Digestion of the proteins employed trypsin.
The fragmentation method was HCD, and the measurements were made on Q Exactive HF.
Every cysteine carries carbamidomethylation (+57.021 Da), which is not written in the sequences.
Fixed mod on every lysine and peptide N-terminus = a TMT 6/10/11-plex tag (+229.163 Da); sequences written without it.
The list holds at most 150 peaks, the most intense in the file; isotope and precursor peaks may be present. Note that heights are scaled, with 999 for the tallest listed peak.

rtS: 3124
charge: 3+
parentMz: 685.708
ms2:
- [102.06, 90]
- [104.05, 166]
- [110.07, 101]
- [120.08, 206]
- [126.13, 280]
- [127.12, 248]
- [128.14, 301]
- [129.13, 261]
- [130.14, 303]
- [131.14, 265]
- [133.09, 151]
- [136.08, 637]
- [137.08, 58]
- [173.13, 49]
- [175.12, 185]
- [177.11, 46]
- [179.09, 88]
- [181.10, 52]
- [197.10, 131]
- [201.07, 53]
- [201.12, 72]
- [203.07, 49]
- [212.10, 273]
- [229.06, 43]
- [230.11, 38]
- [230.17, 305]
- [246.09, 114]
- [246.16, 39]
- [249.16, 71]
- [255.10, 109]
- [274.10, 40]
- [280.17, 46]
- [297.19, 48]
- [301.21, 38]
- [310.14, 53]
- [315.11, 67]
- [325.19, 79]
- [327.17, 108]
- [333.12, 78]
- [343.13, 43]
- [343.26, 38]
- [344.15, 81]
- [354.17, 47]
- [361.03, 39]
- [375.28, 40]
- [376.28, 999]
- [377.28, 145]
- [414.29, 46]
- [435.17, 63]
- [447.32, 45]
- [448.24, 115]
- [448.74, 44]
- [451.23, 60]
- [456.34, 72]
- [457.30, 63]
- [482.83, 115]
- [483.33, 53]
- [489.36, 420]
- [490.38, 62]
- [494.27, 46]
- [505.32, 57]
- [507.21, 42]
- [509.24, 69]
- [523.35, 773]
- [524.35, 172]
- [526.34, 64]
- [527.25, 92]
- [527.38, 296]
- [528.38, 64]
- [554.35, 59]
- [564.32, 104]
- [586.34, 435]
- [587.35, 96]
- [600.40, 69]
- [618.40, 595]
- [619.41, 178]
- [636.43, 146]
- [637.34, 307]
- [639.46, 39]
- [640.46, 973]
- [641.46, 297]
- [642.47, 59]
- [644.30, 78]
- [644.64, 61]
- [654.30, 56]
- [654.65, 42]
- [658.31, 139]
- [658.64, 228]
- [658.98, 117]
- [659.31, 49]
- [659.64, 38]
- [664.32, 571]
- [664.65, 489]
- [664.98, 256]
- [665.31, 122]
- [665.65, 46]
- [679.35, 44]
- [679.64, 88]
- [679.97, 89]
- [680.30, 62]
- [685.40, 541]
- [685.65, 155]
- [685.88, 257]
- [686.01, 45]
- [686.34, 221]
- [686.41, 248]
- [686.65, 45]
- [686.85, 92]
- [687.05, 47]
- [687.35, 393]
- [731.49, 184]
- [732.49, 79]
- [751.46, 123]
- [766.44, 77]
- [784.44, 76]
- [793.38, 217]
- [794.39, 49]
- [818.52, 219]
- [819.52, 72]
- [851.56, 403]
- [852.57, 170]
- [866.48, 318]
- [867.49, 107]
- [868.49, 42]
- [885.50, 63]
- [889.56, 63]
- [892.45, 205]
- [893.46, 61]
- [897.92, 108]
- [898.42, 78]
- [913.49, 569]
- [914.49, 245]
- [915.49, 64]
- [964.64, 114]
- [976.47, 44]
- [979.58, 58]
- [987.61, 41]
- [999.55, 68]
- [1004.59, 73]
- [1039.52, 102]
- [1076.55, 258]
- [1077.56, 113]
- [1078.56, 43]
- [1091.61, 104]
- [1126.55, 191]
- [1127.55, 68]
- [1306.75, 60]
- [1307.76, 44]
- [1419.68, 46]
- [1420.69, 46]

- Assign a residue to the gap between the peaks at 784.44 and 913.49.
  Subtraction gives 129.05, which matches the residue mass of glutamate (E) (129.04).

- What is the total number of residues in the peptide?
  It has 13 residues.

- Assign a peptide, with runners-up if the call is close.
  NIEPTEYIDDLFK (0.99)

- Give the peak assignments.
  E immonium = 102.06, F immonium = 120.08, tag reporter = 126.13, tag reporter = 127.12, tag reporter = 128.14, tag reporter = 129.13, tag reporter = 130.14, tag reporter = 131.14, Y immonium = 136.08, Y immonium iso1 = 137.08, cleaved tag = 230.17, int IDD = 344.15, y1 = 376.28, y1 iso1 = 377.28, b2 = 457.30, int YIDD = 507.21, y2 = 523.35, y2 iso1 = 524.35, b3 = 586.34, b3 iso1 = 587.35, y3 = 636.43, y4 = 751.46, b5-H2O = 766.44, b5 = 784.44, y5 = 866.48, y5 iso1 = 867.49, y5 iso2 = 868.49, b6 = 913.49, b6 iso1 = 914.49, b6 iso2 = 915.49, y6 = 979.58, b7 = 1076.55, b7 iso1 = 1077.56, b7 iso2 = 1078.56, b10 = 1419.68, b10 iso1 = 1420.69

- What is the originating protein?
  Rap guanine nucleotide exchange factor 2 (Rapgef2, F1M386), residues 735 to 747; the same sequence is also encoded elsewhere (other genes: 2).

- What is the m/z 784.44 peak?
  Ion b5 is the peak at m/z 784.44: the first 5 residues (NIEPT), charge 1+.

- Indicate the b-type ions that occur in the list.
  b2, b3, b5, b6, b7 and b10.

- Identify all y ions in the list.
  y1, y2, y3, y4, y5 and y6.